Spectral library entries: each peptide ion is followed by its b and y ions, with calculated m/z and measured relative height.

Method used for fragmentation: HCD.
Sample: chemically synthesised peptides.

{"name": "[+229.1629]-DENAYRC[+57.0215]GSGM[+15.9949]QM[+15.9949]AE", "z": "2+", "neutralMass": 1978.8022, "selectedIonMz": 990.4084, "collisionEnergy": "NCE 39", "peaks": [
  {"mz": 148.060, "intensity": 200, "assignment": "y1"},
  {"mz": 219.098, "intensity": 160, "assignment": "y2"},
  {"mz": 345.197, "intensity": 999, "assignment": "b1"},
  {"mz": 366.133, "intensity": 60, "assignment": "y3"},
  {"mz": 474.240, "intensity": 450, "assignment": "b2"},
  {"mz": 569.761, "intensity": 80, "assignment": "b7^2"},
  {"mz": 588.283, "intensity": 480, "assignment": "b3"},
  {"mz": 598.272, "intensity": 80, "assignment": "b8^2"},
  {"mz": 641.788, "intensity": 110, "assignment": "b9^2"},
  {"mz": 659.320, "intensity": 639, "assignment": "b4"},
  {"mz": 670.299, "intensity": 230, "assignment": "b10^2"},
  {"mz": 743.816, "intensity": 60, "assignment": "b11^2"},
  {"mz": 807.846, "intensity": 130, "assignment": "b12^2"},
  {"mz": 822.383, "intensity": 450, "assignment": "b5"},
  {"mz": 978.484, "intensity": 80, "assignment": "b6"},
  {"mz": 1195.536, "intensity": 30, "assignment": "b8"},
  {"mz": 1339.590, "intensity": 60, "assignment": "b10"}
]}

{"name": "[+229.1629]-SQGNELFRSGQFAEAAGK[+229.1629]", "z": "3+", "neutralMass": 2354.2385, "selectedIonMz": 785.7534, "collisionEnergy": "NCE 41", "peaks": [
  {"mz": 317.202, "intensity": 579, "assignment": "b1"},
  {"mz": 376.276, "intensity": 500, "assignment": "y1"},
  {"mz": 433.297, "intensity": 999, "assignment": "y2"},
  {"mz": 445.261, "intensity": 370, "assignment": "b2"},
  {"mz": 502.282, "intensity": 200, "assignment": "b3"},
  {"mz": 504.334, "intensity": 719, "assignment": "y3"},
  {"mz": 575.371, "intensity": 829, "assignment": "y4"},
  {"mz": 581.314, "intensity": 180, "assignment": "b8^2"},
  {"mz": 616.325, "intensity": 500, "assignment": "b4"},
  {"mz": 675.870, "intensity": 60, "assignment": "y11^2"},
  {"mz": 704.414, "intensity": 440, "assignment": "y5"},
  {"mz": 717.370, "intensity": 440, "assignment": "b11^2"},
  {"mz": 745.368, "intensity": 989, "assignment": "b5"},
  {"mz": 775.451, "intensity": 440, "assignment": "y6"},
  {"mz": 790.905, "intensity": 60, "assignment": "b12^2"},
  {"mz": 805.946, "intensity": 110, "assignment": "y13^2"},
  {"mz": 826.423, "intensity": 100, "assignment": "b13^2"},
  {"mz": 858.452, "intensity": 579, "assignment": "b6"},
  {"mz": 890.944, "intensity": 330, "assignment": "b14^2"},
  {"mz": 922.520, "intensity": 180, "assignment": "y7"},
  {"mz": 926.463, "intensity": 100, "assignment": "b15^2"},
  {"mz": 927.489, "intensity": 70, "assignment": "y15^2"},
  {"mz": 956.000, "intensity": 90, "assignment": "y16^2"},
  {"mz": 990.492, "intensity": 60, "assignment": "b17^2"},
  {"mz": 1005.520, "intensity": 250, "assignment": "b7"},
  {"mz": 1107.600, "intensity": 90, "assignment": "y9"},
  {"mz": 1194.632, "intensity": 70, "assignment": "y10"},
  {"mz": 1305.675, "intensity": 50, "assignment": "b10"}
]}

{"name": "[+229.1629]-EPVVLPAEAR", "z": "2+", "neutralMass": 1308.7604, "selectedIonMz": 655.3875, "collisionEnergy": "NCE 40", "peaks": [
  {"mz": 175.119, "intensity": 370, "assignment": "y1"},
  {"mz": 246.156, "intensity": 829, "assignment": "y2"},
  {"mz": 359.213, "intensity": 999, "assignment": "b1"},
  {"mz": 375.199, "intensity": 30, "assignment": "y3"},
  {"mz": 446.236, "intensity": 20, "assignment": "y4"},
  {"mz": 456.266, "intensity": 110, "assignment": "b2"},
  {"mz": 543.289, "intensity": 270, "assignment": "y5"},
  {"mz": 555.334, "intensity": 330, "assignment": "b3"},
  {"mz": 654.402, "intensity": 549, "assignment": "b4"},
  {"mz": 656.373, "intensity": 130, "assignment": "y6"},
  {"mz": 755.441, "intensity": 140, "assignment": "y7"},
  {"mz": 767.486, "intensity": 340, "assignment": "b5"},
  {"mz": 854.509, "intensity": 70, "assignment": "y8"},
  {"mz": 864.539, "intensity": 10, "assignment": "b6"},
  {"mz": 951.562, "intensity": 999, "assignment": "y9"},
  {"mz": 1064.619, "intensity": 40, "assignment": "b8"}
]}

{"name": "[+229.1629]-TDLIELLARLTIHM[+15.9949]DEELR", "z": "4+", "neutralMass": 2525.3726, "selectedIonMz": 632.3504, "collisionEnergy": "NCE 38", "peaks": [
  {"mz": 175.119, "intensity": 370, "assignment": "y1"},
  {"mz": 288.203, "intensity": 639, "assignment": "y2"},
  {"mz": 331.218, "intensity": 60, "assignment": "b1"},
  {"mz": 417.246, "intensity": 150, "assignment": "y3"},
  {"mz": 446.245, "intensity": 909, "assignment": "b2"},
  {"mz": 473.208, "intensity": 80, "assignment": "y7^2"},
  {"mz": 546.288, "intensity": 490, "assignment": "y4"},
  {"mz": 559.329, "intensity": 999, "assignment": "b3"},
  {"mz": 573.684, "intensity": 40, "assignment": "b13^3"},
  {"mz": 622.695, "intensity": 10, "assignment": "b14^3"},
  {"mz": 627.885, "intensity": 200, "assignment": "b9^2"},
  {"mz": 661.315, "intensity": 500, "assignment": "y5"},
  {"mz": 672.413, "intensity": 400, "assignment": "b4"},
  {"mz": 684.427, "intensity": 130, "assignment": "b10^2"},
  {"mz": 704.052, "intensity": 10, "assignment": "b16^3"},
  {"mz": 734.950, "intensity": 999, "assignment": "b11^2"},
  {"mz": 747.066, "intensity": 10, "assignment": "b17^3"},
  {"mz": 750.385, "intensity": 40, "assignment": "y12^2"},
  {"mz": 791.492, "intensity": 589, "assignment": "b12^2"},
  {"mz": 801.456, "intensity": 529, "assignment": "b5"},
  {"mz": 806.927, "intensity": 50, "assignment": "y13^2"},
  {"mz": 808.351, "intensity": 160, "assignment": "y6"},
  {"mz": 860.022, "intensity": 90, "assignment": "b13^2"},
  {"mz": 863.469, "intensity": 40, "assignment": "y14^2"},
  {"mz": 914.540, "intensity": 140, "assignment": "b6"},
  {"mz": 927.991, "intensity": 50, "assignment": "y15^2"},
  {"mz": 945.409, "intensity": 30, "assignment": "y7"},
  {"mz": 984.533, "intensity": 20, "assignment": "y16^2"},
  {"mz": 1027.624, "intensity": 30, "assignment": "b7"},
  {"mz": 1098.661, "intensity": 20, "assignment": "b8"},
  {"mz": 1468.894, "intensity": 20, "assignment": "b11"}
]}

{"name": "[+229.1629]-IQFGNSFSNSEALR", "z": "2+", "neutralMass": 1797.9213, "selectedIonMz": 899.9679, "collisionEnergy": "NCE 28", "peaks": [
  {"mz": 175.119, "intensity": 480, "assignment": "y1"},
  {"mz": 288.203, "intensity": 50, "assignment": "y2"},
  {"mz": 343.254, "intensity": 999, "assignment": "b1"},
  {"mz": 359.240, "intensity": 400, "assignment": "y3"},
  {"mz": 471.313, "intensity": 659, "assignment": "b2"},
  {"mz": 488.283, "intensity": 50, "assignment": "y4"},
  {"mz": 575.315, "intensity": 60, "assignment": "y5"},
  {"mz": 618.381, "intensity": 240, "assignment": "b3"},
  {"mz": 675.403, "intensity": 90, "assignment": "b4"},
  {"mz": 689.358, "intensity": 50, "assignment": "y6"},
  {"mz": 728.844, "intensity": 10, "assignment": "y13^2"},
  {"mz": 776.390, "intensity": 110, "assignment": "y7"},
  {"mz": 789.446, "intensity": 140, "assignment": "b5"},
  {"mz": 876.478, "intensity": 150, "assignment": "b6"},
  {"mz": 923.458, "intensity": 90, "assignment": "y8"},
  {"mz": 1010.490, "intensity": 90, "assignment": "y9"},
  {"mz": 1023.546, "intensity": 110, "assignment": "b7"},
  {"mz": 1110.578, "intensity": 60, "assignment": "b8"},
  {"mz": 1124.533, "intensity": 50, "assignment": "y10"},
  {"mz": 1181.555, "intensity": 230, "assignment": "y11"},
  {"mz": 1224.621, "intensity": 50, "assignment": "b9"},
  {"mz": 1311.653, "intensity": 40, "assignment": "b10"},
  {"mz": 1328.623, "intensity": 200, "assignment": "y12"},
  {"mz": 1440.696, "intensity": 130, "assignment": "b11"},
  {"mz": 1456.682, "intensity": 220, "assignment": "y13"},
  {"mz": 1511.733, "intensity": 50, "assignment": "b12"},
  {"mz": 1624.817, "intensity": 60, "assignment": "b13"}
]}

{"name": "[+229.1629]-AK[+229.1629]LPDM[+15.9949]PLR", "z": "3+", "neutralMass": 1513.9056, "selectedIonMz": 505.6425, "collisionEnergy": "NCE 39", "peaks": [
  {"mz": 175.119, "intensity": 310, "assignment": "y1"},
  {"mz": 301.207, "intensity": 50, "assignment": "b1"},
  {"mz": 329.736, "intensity": 140, "assignment": "b2^2"},
  {"mz": 385.256, "intensity": 60, "assignment": "y3"},
  {"mz": 386.278, "intensity": 210, "assignment": "b3^2"},
  {"mz": 492.318, "intensity": 999, "assignment": "b5^2"},
  {"mz": 532.291, "intensity": 50, "assignment": "y4"},
  {"mz": 565.836, "intensity": 70, "assignment": "b6^2"},
  {"mz": 658.465, "intensity": 10, "assignment": "b2"},
  {"mz": 771.549, "intensity": 10, "assignment": "b3"}
]}

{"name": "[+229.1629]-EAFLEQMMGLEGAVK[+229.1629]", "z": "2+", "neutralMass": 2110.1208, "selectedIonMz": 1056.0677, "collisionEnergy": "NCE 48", "peaks": [
  {"mz": 359.213, "intensity": 999, "assignment": "b1"},
  {"mz": 376.276, "intensity": 380, "assignment": "y1"},
  {"mz": 430.250, "intensity": 999, "assignment": "b2"},
  {"mz": 475.344, "intensity": 140, "assignment": "y2"},
  {"mz": 546.381, "intensity": 50, "assignment": "y3"},
  {"mz": 577.318, "intensity": 709, "assignment": "b3"},
  {"mz": 603.403, "intensity": 90, "assignment": "y4"},
  {"mz": 690.402, "intensity": 300, "assignment": "b4"},
  {"mz": 732.445, "intensity": 30, "assignment": "y5"},
  {"mz": 819.445, "intensity": 260, "assignment": "b5"},
  {"mz": 902.551, "intensity": 30, "assignment": "y7"},
  {"mz": 947.504, "intensity": 150, "assignment": "b6"},
  {"mz": 1078.544, "intensity": 40, "assignment": "b7"},
  {"mz": 1209.584, "intensity": 10, "assignment": "b8"},
  {"mz": 1266.606, "intensity": 10, "assignment": "b9"}
]}

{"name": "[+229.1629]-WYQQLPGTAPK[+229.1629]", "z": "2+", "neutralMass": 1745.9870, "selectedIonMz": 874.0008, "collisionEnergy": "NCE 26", "peaks": [
  {"mz": 376.276, "intensity": 180, "assignment": "y1"},
  {"mz": 416.250, "intensity": 190, "assignment": "b1"},
  {"mz": 473.328, "intensity": 579, "assignment": "y2"},
  {"mz": 544.366, "intensity": 120, "assignment": "y3"},
  {"mz": 579.313, "intensity": 120, "assignment": "b2"},
  {"mz": 707.371, "intensity": 130, "assignment": "b3"},
  {"mz": 799.488, "intensity": 999, "assignment": "y6"},
  {"mz": 835.430, "intensity": 300, "assignment": "b4"},
  {"mz": 912.572, "intensity": 110, "assignment": "y7"},
  {"mz": 948.514, "intensity": 779, "assignment": "b5"},
  {"mz": 1040.630, "intensity": 60, "assignment": "y8"},
  {"mz": 1168.689, "intensity": 80, "assignment": "y9"},
  {"mz": 1203.636, "intensity": 90, "assignment": "b8"},
  {"mz": 1274.673, "intensity": 220, "assignment": "b9"},
  {"mz": 1331.752, "intensity": 100, "assignment": "y10"}
]}

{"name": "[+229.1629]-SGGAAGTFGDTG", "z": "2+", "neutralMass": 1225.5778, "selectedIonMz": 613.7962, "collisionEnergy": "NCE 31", "peaks": [
  {"mz": 177.087, "intensity": 420, "assignment": "y2"},
  {"mz": 292.114, "intensity": 30, "assignment": "y3"},
  {"mz": 317.202, "intensity": 20, "assignment": "b1"},
  {"mz": 349.135, "intensity": 10, "assignment": "y4"},
  {"mz": 374.224, "intensity": 20, "assignment": "b2"},
  {"mz": 496.204, "intensity": 90, "assignment": "y5"},
  {"mz": 502.282, "intensity": 350, "assignment": "b4"},
  {"mz": 573.319, "intensity": 440, "assignment": "b5"},
  {"mz": 630.341, "intensity": 400, "assignment": "b6"},
  {"mz": 731.389, "intensity": 999, "assignment": "b7"},
  {"mz": 878.457, "intensity": 390, "assignment": "b8"},
  {"mz": 935.478, "intensity": 320, "assignment": "b9"},
  {"mz": 1050.505, "intensity": 360, "assignment": "b10"}
]}

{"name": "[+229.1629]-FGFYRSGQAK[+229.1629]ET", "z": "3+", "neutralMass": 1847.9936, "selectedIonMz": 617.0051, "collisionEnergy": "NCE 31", "peaks": [
  {"mz": 120.066, "intensity": 80, "assignment": "y1"},
  {"mz": 377.239, "intensity": 400, "assignment": "b1"},
  {"mz": 434.260, "intensity": 200, "assignment": "b2"},
  {"mz": 450.750, "intensity": 639, "assignment": "b5^2"},
  {"mz": 475.261, "intensity": 40, "assignment": "y7^2"},
  {"mz": 581.328, "intensity": 999, "assignment": "b3"},
  {"mz": 586.806, "intensity": 160, "assignment": "b8^2"},
  {"mz": 606.366, "intensity": 520, "assignment": "y3"},
  {"mz": 622.325, "intensity": 80, "assignment": "b9^2"},
  {"mz": 634.843, "intensity": 120, "assignment": "y9^2"},
  {"mz": 677.403, "intensity": 599, "assignment": "y4"},
  {"mz": 708.378, "intensity": 80, "assignment": "y10^2"},
  {"mz": 736.888, "intensity": 680, "assignment": "y11^2"},
  {"mz": 744.392, "intensity": 320, "assignment": "b4"},
  {"mz": 805.462, "intensity": 120, "assignment": "y5"},
  {"mz": 862.483, "intensity": 320, "assignment": "y6"},
  {"mz": 949.515, "intensity": 400, "assignment": "y7"},
  {"mz": 1243.642, "intensity": 80, "assignment": "b9"}
]}

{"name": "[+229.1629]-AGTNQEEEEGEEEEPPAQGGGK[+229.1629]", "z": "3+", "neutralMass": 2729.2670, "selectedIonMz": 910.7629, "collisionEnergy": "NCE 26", "peaks": [
  {"mz": 422.248, "intensity": 20, "assignment": "y7^2"},
  {"mz": 470.774, "intensity": 999, "assignment": "y8^2"},
  {"mz": 490.319, "intensity": 20, "assignment": "y3"},
  {"mz": 535.296, "intensity": 20, "assignment": "y9^2"},
  {"mz": 547.340, "intensity": 130, "assignment": "y4"},
  {"mz": 573.319, "intensity": 20, "assignment": "b4"},
  {"mz": 675.399, "intensity": 40, "assignment": "y5"},
  {"mz": 701.378, "intensity": 20, "assignment": "b5"},
  {"mz": 746.436, "intensity": 10, "assignment": "y6"},
  {"mz": 830.421, "intensity": 50, "assignment": "b6"},
  {"mz": 843.489, "intensity": 70, "assignment": "y7"},
  {"mz": 940.541, "intensity": 370, "assignment": "y8"},
  {"mz": 959.463, "intensity": 80, "assignment": "b7"},
  {"mz": 1069.584, "intensity": 30, "assignment": "y9"},
  {"mz": 1088.506, "intensity": 80, "assignment": "b8"},
  {"mz": 1198.627, "intensity": 20, "assignment": "y10"},
  {"mz": 1217.548, "intensity": 100, "assignment": "b9"},
  {"mz": 1274.570, "intensity": 20, "assignment": "b10"},
  {"mz": 1403.612, "intensity": 60, "assignment": "b11"},
  {"mz": 1532.655, "intensity": 30, "assignment": "b12"},
  {"mz": 1661.698, "intensity": 20, "assignment": "b13"},
  {"mz": 1790.740, "intensity": 110, "assignment": "b14"}
]}

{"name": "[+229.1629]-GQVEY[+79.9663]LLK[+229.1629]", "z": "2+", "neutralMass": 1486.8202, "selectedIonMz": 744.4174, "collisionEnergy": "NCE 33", "peaks": [
  {"mz": 287.192, "intensity": 250, "assignment": "b1"},
  {"mz": 376.276, "intensity": 999, "assignment": "y1"},
  {"mz": 415.250, "intensity": 599, "assignment": "b2"},
  {"mz": 489.360, "intensity": 310, "assignment": "y2"},
  {"mz": 514.319, "intensity": 440, "assignment": "b3"},
  {"mz": 602.444, "intensity": 180, "assignment": "y3"},
  {"mz": 643.361, "intensity": 370, "assignment": "b4"},
  {"mz": 845.474, "intensity": 230, "assignment": "y4"},
  {"mz": 886.391, "intensity": 210, "assignment": "b5"},
  {"mz": 974.516, "intensity": 200, "assignment": "y5"},
  {"mz": 999.475, "intensity": 280, "assignment": "b6"},
  {"mz": 1073.584, "intensity": 200, "assignment": "y6"},
  {"mz": 1112.559, "intensity": 360, "assignment": "b7"}
]}

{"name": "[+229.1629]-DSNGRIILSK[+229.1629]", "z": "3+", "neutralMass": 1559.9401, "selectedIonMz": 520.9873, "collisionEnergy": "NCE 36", "peaks": [
  {"mz": 345.197, "intensity": 428, "assignment": "b1"},
  {"mz": 376.276, "intensity": 428, "assignment": "y1"},
  {"mz": 380.201, "intensity": 856, "assignment": "b5^2"},
  {"mz": 463.308, "intensity": 999, "assignment": "y2"},
  {"mz": 546.272, "intensity": 143, "assignment": "b3"},
  {"mz": 576.392, "intensity": 999, "assignment": "y3"},
  {"mz": 603.294, "intensity": 143, "assignment": "b4"},
  {"mz": 608.882, "intensity": 999, "assignment": "y9^2"},
  {"mz": 689.476, "intensity": 571, "assignment": "y4"},
  {"mz": 802.560, "intensity": 428, "assignment": "y5"}
]}